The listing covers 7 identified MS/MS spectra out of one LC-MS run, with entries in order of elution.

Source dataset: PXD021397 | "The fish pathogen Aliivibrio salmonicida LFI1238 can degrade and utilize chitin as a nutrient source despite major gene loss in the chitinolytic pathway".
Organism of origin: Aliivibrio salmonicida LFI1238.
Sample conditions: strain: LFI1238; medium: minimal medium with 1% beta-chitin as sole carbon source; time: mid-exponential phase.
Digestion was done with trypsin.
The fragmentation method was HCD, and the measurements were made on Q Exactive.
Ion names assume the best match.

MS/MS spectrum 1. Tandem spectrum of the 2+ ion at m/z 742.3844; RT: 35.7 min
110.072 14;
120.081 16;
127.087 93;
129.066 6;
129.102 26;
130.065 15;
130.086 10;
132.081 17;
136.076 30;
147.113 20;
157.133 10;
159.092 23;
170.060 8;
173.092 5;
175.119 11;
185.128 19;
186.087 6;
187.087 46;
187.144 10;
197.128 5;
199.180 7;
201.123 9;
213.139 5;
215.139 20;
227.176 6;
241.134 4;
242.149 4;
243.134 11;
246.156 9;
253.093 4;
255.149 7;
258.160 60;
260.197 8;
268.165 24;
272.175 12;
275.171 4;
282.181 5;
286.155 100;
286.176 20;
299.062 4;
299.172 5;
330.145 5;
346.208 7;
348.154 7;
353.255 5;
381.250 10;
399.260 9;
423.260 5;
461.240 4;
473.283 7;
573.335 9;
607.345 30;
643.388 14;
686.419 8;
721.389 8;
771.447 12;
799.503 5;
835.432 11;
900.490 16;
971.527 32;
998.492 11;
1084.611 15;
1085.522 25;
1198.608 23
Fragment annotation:
m/z 286.16: b(2)
m/z 258.16: a(2)
m/z 136.08: Imm-Y
m/z 607.35: y(5)
m/z 129.10: y(1)-H2O
m/z 1085.52: y(9)
m/z 159.09: Imm-W
m/z 1198.61: y(10)
m/z 147.11: y(1)
m/z 835.43: y(7)
m/z 998.49: y(8)
m/z 130.09: y(1)-NH3
m/z 260.20: y(2)
m/z 721.39: y(6)
m/z 348.15: int PSY
m/z 423.26: y(3)
m/z 330.15: int PSY-H2O
m/z 461.24: int PSYL
Potential peptides:
* VWLSYNNPSYLK, probability 0.99
Theoretical neutral mass: 1482.7507 Da; Share of listed intensity explained: 41%; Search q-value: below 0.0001; Source protein: Exported protein (VSAL_II0512, B6ERD3)
Probably co-isolated: IATLLAEQGIQVAR (2+), giving y(1) 175.12, b(2) 185.13, y(2) 246.16, b(3) 286.18, b(4) 399.26, y(4) 473.28, y(6) 643.39, y(7) 771.45, y(8) 900.49, y(9) 971.53, y(10) 1084.61

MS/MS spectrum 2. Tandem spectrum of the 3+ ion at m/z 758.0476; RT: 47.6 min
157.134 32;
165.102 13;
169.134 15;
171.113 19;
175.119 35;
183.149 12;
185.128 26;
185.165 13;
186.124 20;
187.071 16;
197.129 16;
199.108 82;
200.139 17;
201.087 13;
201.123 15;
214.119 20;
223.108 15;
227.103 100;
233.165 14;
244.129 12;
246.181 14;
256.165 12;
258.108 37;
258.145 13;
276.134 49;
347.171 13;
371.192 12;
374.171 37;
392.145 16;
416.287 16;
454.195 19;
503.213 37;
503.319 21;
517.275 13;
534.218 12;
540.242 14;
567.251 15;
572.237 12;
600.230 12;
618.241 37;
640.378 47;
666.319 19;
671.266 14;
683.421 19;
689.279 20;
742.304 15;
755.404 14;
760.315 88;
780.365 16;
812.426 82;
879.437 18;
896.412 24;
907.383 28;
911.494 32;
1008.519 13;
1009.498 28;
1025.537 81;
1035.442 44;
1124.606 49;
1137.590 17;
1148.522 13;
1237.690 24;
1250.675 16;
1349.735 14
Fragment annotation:
m/z 175.12: y(1)
m/z 1009.50: y(8)
m/z 896.41: y(7)
m/z 1137.59: y(9)
m/z 1250.68: y(10)
m/z 1349.74: y(11)
m/z 540.24: y(4)
m/z 258.15: a(3)
Potential peptides:
* DGIASYDNSVIKIENISYDR, probability 0.90
Theoretical neutral mass: 2271.1019 Da; Share of listed intensity explained: 10%; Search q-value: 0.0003; Source protein: Lipoprotein (VSAL_I2040, B6EHR3)

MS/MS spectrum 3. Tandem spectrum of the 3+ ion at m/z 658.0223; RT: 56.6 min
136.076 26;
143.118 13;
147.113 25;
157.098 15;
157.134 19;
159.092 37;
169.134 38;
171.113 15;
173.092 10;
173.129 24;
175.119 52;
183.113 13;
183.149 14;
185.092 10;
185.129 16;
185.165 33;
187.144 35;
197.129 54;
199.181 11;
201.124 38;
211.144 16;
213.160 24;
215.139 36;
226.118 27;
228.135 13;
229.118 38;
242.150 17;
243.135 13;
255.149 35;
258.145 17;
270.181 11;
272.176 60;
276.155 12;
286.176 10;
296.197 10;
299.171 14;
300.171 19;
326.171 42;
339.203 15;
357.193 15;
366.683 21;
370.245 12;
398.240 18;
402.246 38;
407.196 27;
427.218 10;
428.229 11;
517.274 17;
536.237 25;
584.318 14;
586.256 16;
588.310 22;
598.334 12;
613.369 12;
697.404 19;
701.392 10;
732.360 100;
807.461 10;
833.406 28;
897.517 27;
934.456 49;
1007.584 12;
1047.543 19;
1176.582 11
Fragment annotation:
m/z 732.36: y(6)
m/z 272.18: a(2)
m/z 934.46: y(8)
m/z 326.17: int PVE
m/z 159.09: Imm-W
m/z 833.41: y(7)
m/z 407.20: y(3)
m/z 147.11: y(1)
m/z 536.24: y(4)
m/z 366.68: y(6)++
m/z 697.40: b(7)
m/z 1047.54: y(9)
m/z 300.17: b(2)
m/z 258.15: y(2)-H2O
m/z 242.15: int LGA
m/z 586.26: int PVEME
m/z 357.19: b(3)
m/z 299.17: int GAIG
m/z 598.33: b(6)
m/z 276.16: y(2)
m/z 270.18: int IGV
m/z 1176.58: y(10)
m/z 428.23: b(4)
m/z 427.22: int TPVE
Potential peptides:
* WLGAIGVVELTTPVEMEK, probability 0.99
Theoretical neutral mass: 1971.0387 Da; Share of listed intensity explained: 42%; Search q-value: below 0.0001; Source protein: Adenosylmethionine-8-amino-7-oxononanoate aminotransferase (bioA, B6ESC8)

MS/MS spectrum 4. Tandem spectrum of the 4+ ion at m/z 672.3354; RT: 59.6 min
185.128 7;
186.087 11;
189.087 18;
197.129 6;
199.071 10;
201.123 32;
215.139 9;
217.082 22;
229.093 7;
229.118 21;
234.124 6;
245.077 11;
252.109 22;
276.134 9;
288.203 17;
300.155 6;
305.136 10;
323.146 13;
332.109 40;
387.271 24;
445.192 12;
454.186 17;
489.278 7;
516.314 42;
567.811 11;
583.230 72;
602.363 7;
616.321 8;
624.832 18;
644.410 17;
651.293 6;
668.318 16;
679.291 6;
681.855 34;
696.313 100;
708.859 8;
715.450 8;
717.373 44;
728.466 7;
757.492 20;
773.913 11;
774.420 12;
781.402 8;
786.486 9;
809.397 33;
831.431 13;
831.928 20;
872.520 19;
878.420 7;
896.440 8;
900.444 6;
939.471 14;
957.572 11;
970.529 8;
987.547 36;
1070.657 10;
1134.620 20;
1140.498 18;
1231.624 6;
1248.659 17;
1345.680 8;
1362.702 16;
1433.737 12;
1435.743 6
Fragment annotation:
m/z 696.31: b(6)
m/z 583.23: b(5)
m/z 717.37: y(12)++
m/z 516.31: y(4)
m/z 332.11: int SED
m/z 987.55: y(8)
m/z 681.86: y(11)++
m/z 809.40: b(7)
m/z 201.12: int LS
m/z 387.27: y(3)
m/z 217.08: int SE
m/z 252.11: b(2)
m/z 229.12: int DL
m/z 831.93: y(14)++ isotope
m/z 757.49: y(6)
m/z 1134.62: y(9)
m/z 872.52: y(7)
m/z 624.83: y(10)++
m/z 1140.50: b(10)
m/z 189.09: int SE-CO
m/z 454.19: b(4)
m/z 644.41: y(5)
m/z 288.20: y(2)
m/z 1248.66: y(10)
m/z 668.32: a(6)
m/z 1362.70: y(11)
m/z 939.47: y(16)++
m/z 323.15: b(3)
m/z 831.43: y(14)++
m/z 445.19: int LSED
m/z 1433.74: y(12)
m/z 774.42: y(13)++ isotope
m/z 186.09: int NA
m/z 567.81: y(9)++
m/z 245.08: int ED
m/z 773.91: y(13)++
m/z 199.07: int SE-H2O
m/z 305.14: b(3)-H2O
m/z 781.40: a(7)
m/z 708.86: y(12)-NH3++
m/z 1345.68: y(11)-NH3
m/z 616.32: y(10)-NH3++
m/z 970.53: y(8)-NH3
m/z 878.42: b(8)-H2O
m/z 229.09: int NN
m/z 185.13: int LA
m/z 300.16: int DLA
m/z 1231.62: y(10)-NH3
m/z 679.29: b(6)-NH3
Potential peptides:
* HNAMELLSEDLANNFDDLKEVLR, probability 0.99
Theoretical neutral mass: 2685.3068 Da; Share of listed intensity explained: 90%; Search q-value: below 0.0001; Source protein: Threonine synthase (thrC, B6EKY6)

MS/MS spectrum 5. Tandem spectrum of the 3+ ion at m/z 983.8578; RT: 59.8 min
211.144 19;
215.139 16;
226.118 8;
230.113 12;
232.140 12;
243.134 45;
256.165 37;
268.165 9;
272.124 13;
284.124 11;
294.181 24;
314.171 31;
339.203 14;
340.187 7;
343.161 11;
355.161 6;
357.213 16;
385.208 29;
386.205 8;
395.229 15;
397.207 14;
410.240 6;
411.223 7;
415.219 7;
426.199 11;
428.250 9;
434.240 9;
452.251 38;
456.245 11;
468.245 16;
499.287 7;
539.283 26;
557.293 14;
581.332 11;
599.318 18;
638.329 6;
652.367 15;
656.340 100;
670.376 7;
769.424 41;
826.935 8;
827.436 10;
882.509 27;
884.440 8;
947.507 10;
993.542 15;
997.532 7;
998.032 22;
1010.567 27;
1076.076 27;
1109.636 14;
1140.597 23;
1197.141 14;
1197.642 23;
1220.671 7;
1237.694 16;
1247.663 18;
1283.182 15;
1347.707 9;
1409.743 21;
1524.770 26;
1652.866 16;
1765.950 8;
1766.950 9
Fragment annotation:
m/z 656.34: y(6)
m/z 243.13: int LE
m/z 769.42: y(7)
m/z 452.25: y(4)
m/z 256.17: b(3)
m/z 314.17: int ALE
m/z 385.21: b(4)
m/z 1010.57: y(9)
m/z 1076.08: y(21)++
m/z 882.51: y(8)
m/z 1524.77: y(14)
m/z 539.28: b(6)-H2O
m/z 294.18: y(2)
m/z 1197.64: y(23)++ isotope
m/z 1140.60: y(22)++
m/z 998.03: y(19)++
m/z 1409.74: y(13)
m/z 599.32: y(5)
m/z 1247.66: y(24)++
m/z 1237.69: y(11)
m/z 215.14: int TL
m/z 357.21: a(4)
m/z 1652.87: y(15)
m/z 395.23: y(3)
m/z 652.37: b(7)-H2O
m/z 993.54: y(9)-NH3
m/z 1283.18: y(25)++
m/z 557.29: b(6)
m/z 1197.14: y(23)++
m/z 1109.64: y(10)
m/z 230.11: int TGA
m/z 343.16: int DQV
m/z 456.25: b(5)
m/z 947.51: y(18)++
m/z 827.44: y(15)++ isotope
m/z 428.25: a(5)
m/z 1766.95: y(16) isotope
m/z 434.24: y(4)-H2O
m/z 1347.71: y(26)++
m/z 826.94: y(15)++
m/z 1765.95: y(16)
m/z 415.22: int LEAT
m/z 1220.67: y(11)-NH3
m/z 670.38: b(7)
m/z 638.33: y(6)-H2O
Potential peptides:
* AALEATLEGVTGALKDGDQVQLIGFGTFK, probability 0.99
Theoretical neutral mass: 2948.5495 Da; Share of listed intensity explained: 82%; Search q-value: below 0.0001; Source protein: DNA-binding protein HU-alpha (hupA, B6ENB2)

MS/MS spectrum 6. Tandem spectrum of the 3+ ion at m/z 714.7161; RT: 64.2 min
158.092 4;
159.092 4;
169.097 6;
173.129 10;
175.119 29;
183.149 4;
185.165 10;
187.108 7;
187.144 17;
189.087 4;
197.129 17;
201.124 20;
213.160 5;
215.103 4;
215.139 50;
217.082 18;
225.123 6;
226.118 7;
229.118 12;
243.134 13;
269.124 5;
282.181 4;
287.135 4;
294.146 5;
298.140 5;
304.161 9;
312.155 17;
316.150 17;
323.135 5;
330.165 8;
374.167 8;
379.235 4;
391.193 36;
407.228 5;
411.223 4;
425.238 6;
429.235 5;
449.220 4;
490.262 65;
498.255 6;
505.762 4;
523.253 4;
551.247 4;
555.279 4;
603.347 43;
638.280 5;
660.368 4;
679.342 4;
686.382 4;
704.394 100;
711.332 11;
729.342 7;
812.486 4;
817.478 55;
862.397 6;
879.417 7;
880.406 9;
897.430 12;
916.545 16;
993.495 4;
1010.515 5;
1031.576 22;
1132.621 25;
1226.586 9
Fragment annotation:
m/z 704.39: y(6)
m/z 490.26: y(4)
m/z 817.48: y(7)
m/z 215.14: a(2)
m/z 603.35: y(5)
m/z 391.19: y(3)
m/z 175.12: y(1)
m/z 1132.62: y(10)
m/z 1031.58: y(9)
m/z 201.12: int IS
m/z 217.08: int TD
m/z 316.15: int SLD
m/z 312.16: b(3)-H2O
m/z 916.55: y(8)
m/z 243.13: b(2)
m/z 229.12: int LD
m/z 897.43: b(9)
m/z 711.33: b(7)-H2O
m/z 173.13: int IS-CO
m/z 185.17: int VI-CO
m/z 880.41: b(9)-NH3
m/z 304.16: y(2)
m/z 1226.59: b(12)
m/z 374.17: y(3)-NH3
m/z 330.17: b(3)
m/z 879.42: b(9)-H2O
m/z 729.34: b(7)
m/z 226.12: int GPA
m/z 187.11: int VS
m/z 498.26: int PAITD
m/z 225.12: b(2)-H2O
m/z 169.10: int PA
m/z 425.24: b(4)-H2O
m/z 269.12: int NGP
m/z 298.14: int SLD-H2O
m/z 1010.52: b(10)
m/z 213.16: int VI
m/z 429.24: int ISLD
m/z 287.14: y(2)-NH3
m/z 282.18: int PAI
m/z 158.09: y(1)-NH3
m/z 993.50: b(10)-NH3
m/z 189.09: int TD-CO
m/z 686.38: y(6)-H2O
m/z 215.10: int DV
Potential peptides:
* EISLDNGPAITDVITLVSER, probability 0.99
Theoretical neutral mass: 2141.1216 Da; Share of listed intensity explained: 87%; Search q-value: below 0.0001; Source protein: Glutamate--tRNA ligase (gltX, B6EJQ3)

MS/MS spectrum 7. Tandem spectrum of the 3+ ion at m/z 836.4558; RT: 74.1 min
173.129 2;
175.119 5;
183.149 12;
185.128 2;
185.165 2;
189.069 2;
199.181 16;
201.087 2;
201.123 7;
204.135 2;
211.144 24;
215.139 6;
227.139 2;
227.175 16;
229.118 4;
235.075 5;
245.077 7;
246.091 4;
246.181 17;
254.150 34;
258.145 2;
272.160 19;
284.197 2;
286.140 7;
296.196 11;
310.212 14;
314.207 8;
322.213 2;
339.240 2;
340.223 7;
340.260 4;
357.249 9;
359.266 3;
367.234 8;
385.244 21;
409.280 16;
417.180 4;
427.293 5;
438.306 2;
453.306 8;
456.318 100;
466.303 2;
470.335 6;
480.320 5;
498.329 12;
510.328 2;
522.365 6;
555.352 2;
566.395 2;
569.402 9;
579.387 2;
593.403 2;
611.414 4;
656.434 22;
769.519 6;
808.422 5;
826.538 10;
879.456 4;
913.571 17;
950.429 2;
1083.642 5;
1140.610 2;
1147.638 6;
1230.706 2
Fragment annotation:
m/z 456.32: y(4)
m/z 254.15: b(3)-H2O
m/z 211.14: int IP
m/z 656.43: y(6)
m/z 385.24: b(4)
m/z 272.16: b(3)
m/z 246.18: y(2)
m/z 913.57: y(9)
m/z 199.18: int LL-CO
m/z 227.18: int LL
m/z 310.21: int PLV
m/z 183.15: int IP-CO
m/z 498.33: b(5)
m/z 296.20: int SLL-H2O
m/z 826.54: y(8)
m/z 357.25: a(4)
m/z 569.40: y(5)
m/z 314.21: int SLL
m/z 367.23: b(4)-H2O
m/z 201.12: int SL
m/z 245.08: int DE
m/z 286.14: int GLD
m/z 1147.64: y(11)
m/z 470.34: a(5)
m/z 769.52: y(7)
m/z 1083.64: y(11)-CH4SO
m/z 480.32: b(5)-H2O
m/z 235.08: int SM[Oxidation]
m/z 427.29: int SLLL
m/z 229.12: int LD
m/z 611.41: b(6)
m/z 246.09: int GMG
m/z 340.26: int LLL
m/z 417.18: int MGLD
m/z 359.27: y(3)
m/z 1230.71: y(12)-CH4SO
m/z 438.31: y(4)-H2O
m/z 284.20: int LLG
m/z 173.13: int SL-CO
m/z 258.15: int SGI
m/z 593.40: b(6)-H2O
m/z 189.07: int GM
Potential peptides:
* ASLLLLGMGLDEFSM[Oxidation]SGISIPLVK, probability 0.95
Theoretical neutral mass: 2506.3427 Da; Share of listed intensity explained: 85%; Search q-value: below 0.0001; Source protein: Phosphoenolpyruvate-protein phosphotransferase (ptsI, B6EJR1)